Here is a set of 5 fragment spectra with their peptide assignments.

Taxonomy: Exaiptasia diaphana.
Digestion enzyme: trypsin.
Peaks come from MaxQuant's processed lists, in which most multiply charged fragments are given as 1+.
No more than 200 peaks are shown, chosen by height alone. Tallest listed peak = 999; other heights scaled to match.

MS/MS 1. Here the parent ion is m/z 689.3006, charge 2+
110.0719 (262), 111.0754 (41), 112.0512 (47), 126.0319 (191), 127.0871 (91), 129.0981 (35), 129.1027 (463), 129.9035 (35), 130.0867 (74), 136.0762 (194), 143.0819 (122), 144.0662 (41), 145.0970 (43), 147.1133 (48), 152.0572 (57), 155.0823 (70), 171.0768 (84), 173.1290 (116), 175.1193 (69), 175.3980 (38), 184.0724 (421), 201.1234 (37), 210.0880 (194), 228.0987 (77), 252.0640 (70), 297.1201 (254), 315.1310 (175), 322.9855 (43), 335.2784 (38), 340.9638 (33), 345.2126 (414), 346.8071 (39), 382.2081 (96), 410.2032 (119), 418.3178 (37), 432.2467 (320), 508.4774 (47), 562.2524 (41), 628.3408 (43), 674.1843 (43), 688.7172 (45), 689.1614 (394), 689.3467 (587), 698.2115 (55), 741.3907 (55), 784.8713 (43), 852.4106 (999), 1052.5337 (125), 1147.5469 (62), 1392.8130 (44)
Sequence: S[Phospho]TGSIYGAESPTK
Estimated confidence: 0.85
Next best: ST[Phospho]GSIYGAESPTK [0.15]
These differ only in where the modification sits.
Mods: phosphorylation on S1
Explained intensity: 44%
Protein match: Signal-induced proliferation-associated 1-like protein 3 (A0A913Y7G8)
Protein's organism: Exaiptasia diaphana
Ion assignments (best match): y1 = 147.1133; y3 = 345.2126; y4 = 432.2467; y8 = 852.4106; y10 = 1052.5337; y1-H2O = 129.1027; y1-NH3 = 130.0867; b2-H3PO4 = 171.0768; b3-H3PO4 = 228.0987; b4-H3PO4 = 315.1310; internal SI-CO = 173.1290; internal SI = 201.1234; immonium Y = 136.0762

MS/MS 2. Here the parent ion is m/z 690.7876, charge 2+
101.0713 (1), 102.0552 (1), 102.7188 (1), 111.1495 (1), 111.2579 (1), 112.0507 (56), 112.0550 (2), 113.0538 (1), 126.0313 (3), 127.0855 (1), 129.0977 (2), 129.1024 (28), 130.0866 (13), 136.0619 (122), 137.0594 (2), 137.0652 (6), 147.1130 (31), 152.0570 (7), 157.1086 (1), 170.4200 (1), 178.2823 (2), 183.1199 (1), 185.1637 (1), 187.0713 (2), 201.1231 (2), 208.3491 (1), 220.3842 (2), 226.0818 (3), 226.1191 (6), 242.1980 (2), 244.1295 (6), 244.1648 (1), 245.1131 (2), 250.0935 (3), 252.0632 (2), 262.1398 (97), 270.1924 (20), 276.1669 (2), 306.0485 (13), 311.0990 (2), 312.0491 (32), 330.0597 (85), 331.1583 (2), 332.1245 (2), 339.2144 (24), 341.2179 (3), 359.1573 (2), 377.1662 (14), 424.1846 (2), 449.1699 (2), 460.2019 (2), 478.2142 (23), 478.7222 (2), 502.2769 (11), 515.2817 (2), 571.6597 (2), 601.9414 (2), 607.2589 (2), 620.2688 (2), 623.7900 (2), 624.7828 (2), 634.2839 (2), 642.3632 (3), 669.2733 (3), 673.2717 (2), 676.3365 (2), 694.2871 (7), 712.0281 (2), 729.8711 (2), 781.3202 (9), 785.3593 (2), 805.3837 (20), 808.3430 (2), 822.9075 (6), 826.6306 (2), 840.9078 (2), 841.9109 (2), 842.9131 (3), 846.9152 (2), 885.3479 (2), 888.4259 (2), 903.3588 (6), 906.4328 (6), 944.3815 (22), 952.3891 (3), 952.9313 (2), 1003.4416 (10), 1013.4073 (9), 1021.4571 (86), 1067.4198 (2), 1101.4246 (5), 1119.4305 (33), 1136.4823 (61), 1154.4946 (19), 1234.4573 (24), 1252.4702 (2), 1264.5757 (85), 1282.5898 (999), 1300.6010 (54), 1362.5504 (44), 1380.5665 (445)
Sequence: RLS[Phospho]YSSETDDK
Estimated confidence: 0.98
Next best: none found
Mods: phosphorylation on S3
Explained intensity: 38%
Protein match: HTH CENPB-type domain-containing protein (A0A913WYE2)
Protein's organism: Exaiptasia diaphana
Ion assignments: y1 = 147.1130; y2 = 262.1398; y3 = 377.1662; y4 = 478.2142; y5 = 607.2589; y6 = 694.2871; y7 = 781.3202; y8 = 944.3815; b2 = 270.1924; b7 = 903.3588; b9 = 1119.4305; b10 = 1234.4573; y1-H2O = 129.1024; y1-NH3 = 130.0866; y2-H2O = 244.1295; y2-NH3 = 245.1131; y3-H2O = 359.1573; y4-H2O = 460.2019; y9-H3PO4 = 1013.4073; b3-H3PO4 = 339.2144; b4-H3PO4 = 502.2769; b5-H2O = 669.2733; b6-H3PO4 = 676.3365; b7-H3PO4 = 805.3837; b7-H2O = 885.3479; b8-H3PO4 = 906.4328; b9-H3PO4 = 1021.4571; b9-H2O = 1101.4246; b10-H3PO4 = 1136.4823; a2 = 242.1980; p = 1380.5665; immonium E = 102.0552

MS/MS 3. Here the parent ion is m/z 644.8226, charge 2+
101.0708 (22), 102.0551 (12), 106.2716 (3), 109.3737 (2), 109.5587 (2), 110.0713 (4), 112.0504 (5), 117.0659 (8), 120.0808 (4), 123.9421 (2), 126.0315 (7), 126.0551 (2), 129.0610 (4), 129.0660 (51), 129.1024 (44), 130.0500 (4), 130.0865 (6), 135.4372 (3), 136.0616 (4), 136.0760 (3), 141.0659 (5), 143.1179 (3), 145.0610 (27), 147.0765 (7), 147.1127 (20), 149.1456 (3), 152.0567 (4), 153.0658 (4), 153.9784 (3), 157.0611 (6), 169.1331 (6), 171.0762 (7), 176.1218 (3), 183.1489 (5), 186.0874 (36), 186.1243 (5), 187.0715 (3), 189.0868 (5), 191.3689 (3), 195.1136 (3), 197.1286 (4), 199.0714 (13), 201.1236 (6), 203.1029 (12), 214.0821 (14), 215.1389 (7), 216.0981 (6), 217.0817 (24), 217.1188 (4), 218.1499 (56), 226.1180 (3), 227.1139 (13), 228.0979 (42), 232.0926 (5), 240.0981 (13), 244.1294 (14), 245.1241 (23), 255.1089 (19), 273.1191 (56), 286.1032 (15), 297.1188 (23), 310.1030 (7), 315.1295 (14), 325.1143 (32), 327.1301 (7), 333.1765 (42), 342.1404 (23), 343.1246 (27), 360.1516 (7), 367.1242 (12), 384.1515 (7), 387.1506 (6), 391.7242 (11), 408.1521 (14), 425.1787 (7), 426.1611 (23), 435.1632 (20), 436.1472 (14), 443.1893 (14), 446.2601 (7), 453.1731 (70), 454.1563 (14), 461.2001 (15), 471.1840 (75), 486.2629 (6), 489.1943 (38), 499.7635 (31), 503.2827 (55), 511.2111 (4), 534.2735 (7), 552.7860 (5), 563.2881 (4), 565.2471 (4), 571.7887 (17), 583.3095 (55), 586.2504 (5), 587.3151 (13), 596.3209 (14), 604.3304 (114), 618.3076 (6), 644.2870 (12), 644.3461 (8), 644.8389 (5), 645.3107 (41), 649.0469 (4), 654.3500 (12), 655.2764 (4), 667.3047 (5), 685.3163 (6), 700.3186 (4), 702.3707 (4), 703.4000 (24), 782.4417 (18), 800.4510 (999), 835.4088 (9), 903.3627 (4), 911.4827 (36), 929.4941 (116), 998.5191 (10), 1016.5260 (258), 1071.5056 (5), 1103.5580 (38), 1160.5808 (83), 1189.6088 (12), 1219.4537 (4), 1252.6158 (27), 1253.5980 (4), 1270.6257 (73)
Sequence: EQAQEVKEEAK
Estimated confidence: 0.90
Next best: none found
Mods: none
Explained intensity: 11%
Protein match: Enoyl reductase (ER) domain-containing protein (A0A913XHW3)
Protein's organism: Exaiptasia diaphana
Ion assignments: y1 = 147.1127; y2 = 218.1499; y5 = 604.3304; y6 = 703.4000; b5 = 586.2504; b6 = 685.3163; b9 = 1071.5056; y1-H2O = 129.1024; y1-NH3 = 130.0865; y2-NH3 = 201.1236; y5-NH3 = 587.3151; y10-NH3^2 = 571.7887; b2-H2O = 240.0981; b6-H2O = 667.3047; a1 = 102.0551; immonium Q = 101.0708

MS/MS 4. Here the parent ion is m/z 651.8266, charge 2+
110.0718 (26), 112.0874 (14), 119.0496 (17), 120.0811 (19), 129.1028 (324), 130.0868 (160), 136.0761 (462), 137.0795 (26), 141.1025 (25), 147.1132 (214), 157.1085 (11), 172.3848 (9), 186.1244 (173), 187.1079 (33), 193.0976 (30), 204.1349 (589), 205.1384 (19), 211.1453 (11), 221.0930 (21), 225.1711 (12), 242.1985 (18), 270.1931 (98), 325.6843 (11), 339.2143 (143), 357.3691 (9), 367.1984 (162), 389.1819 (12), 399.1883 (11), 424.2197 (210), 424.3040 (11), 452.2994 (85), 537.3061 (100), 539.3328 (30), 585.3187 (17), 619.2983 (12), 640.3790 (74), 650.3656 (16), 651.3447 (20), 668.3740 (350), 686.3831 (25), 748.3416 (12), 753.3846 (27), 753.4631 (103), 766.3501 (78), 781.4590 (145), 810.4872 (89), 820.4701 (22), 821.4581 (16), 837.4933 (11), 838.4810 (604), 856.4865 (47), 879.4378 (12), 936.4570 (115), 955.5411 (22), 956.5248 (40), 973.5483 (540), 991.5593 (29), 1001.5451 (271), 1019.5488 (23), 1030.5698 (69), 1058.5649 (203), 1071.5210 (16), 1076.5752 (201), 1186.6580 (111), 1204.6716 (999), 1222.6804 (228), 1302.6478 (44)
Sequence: RLS[Phospho]LSELGYGK
Estimated confidence: 0.99
Next best: none found
Mods: phosphorylation on S3
Explained intensity: 62%
Protein match: cyclin-dependent kinase (A0A913X2Q7)
Protein's organism: Exaiptasia diaphana
Ion assignments: y1 = 147.1132; y2 = 204.1349; y3 = 367.1984; y4 = 424.2197; y5 = 537.3061; y7 = 753.3846; b2 = 270.1931; b6 = 766.3501; b7 = 879.4378; b8 = 936.4570; y1-H2O = 129.1028; y1-NH3 = 130.0868; y2-H2O = 186.1244; y2-NH3 = 187.1079; b3-H3PO4 = 339.2143; b4-H3PO4 = 452.2994; b5-H3PO4 = 539.3328; b5-H2O = 619.2983; b6-H3PO4 = 668.3740; b6-H2O = 748.3416; b7-H3PO4 = 781.4590; b8-H3PO4 = 838.4810; b9-H3PO4 = 1001.5451; b10-H3PO4 = 1058.5649; a2 = 242.1985; p = 1302.6478; internal GY-CO = 193.0976; internal GY = 221.0930; immonium R-NH3 = 112.0874; immonium Y = 136.0761; immonium Y M+1 = 137.0795; y2 M+1 = 205.1384

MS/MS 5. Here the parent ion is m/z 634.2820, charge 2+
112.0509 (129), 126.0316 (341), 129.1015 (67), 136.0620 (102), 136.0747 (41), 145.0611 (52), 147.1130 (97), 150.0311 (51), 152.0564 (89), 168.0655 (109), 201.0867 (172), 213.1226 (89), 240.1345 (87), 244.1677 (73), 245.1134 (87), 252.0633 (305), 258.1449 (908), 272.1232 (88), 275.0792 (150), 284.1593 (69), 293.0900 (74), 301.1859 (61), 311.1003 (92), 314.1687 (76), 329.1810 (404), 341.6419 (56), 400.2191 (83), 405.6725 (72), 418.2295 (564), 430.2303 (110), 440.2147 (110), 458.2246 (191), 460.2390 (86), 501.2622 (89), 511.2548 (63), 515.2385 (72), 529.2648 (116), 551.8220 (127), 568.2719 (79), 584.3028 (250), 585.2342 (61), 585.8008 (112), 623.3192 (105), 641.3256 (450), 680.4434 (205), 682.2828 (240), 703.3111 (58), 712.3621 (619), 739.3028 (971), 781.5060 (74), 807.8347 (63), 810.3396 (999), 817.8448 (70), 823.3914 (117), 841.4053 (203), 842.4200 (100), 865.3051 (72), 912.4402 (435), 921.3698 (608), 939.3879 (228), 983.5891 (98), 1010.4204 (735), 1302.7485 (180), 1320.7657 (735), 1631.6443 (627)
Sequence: SGLAEAGPS[Phospho]PSSK
Estimated confidence: 0.95
Next best: none found
Mods: phosphorylation on S9
Explained intensity: 66%
Protein match: FACT complex subunit SSRP1 (A0A913Y1E7)
Protein's organism: Exaiptasia diaphana
Ion assignments: y1 = 147.1130; y4 = 418.2295; y5 = 585.2342; y6 = 682.2828; y6^2 = 341.6419; y7 = 739.3028; y8 = 810.3396; y8^2 = 405.6725; y9 = 939.3879; y10 = 1010.4204; b2 = 145.0611; b3 = 258.1449; b4 = 329.1810; b5 = 458.2246; b6 = 529.2648; y1-H2O = 129.1015; y4-H2O = 400.2191; y6-H3PO4 = 584.3028; y7-H3PO4 = 641.3256; y8-H3PO4 = 712.3621; y9-H3PO4 = 841.4053; y9-H2O = 921.3698; y10-H3PO4 = 912.4402; b3-H2O = 240.1345; b5-H2O = 440.2147; b6-H2O = 511.2548; b7-H2O = 568.2719; a4 = 301.1859; a5 = 430.2303; internal AE = 201.0867; internal AEA = 272.1232; internal LAE = 314.1687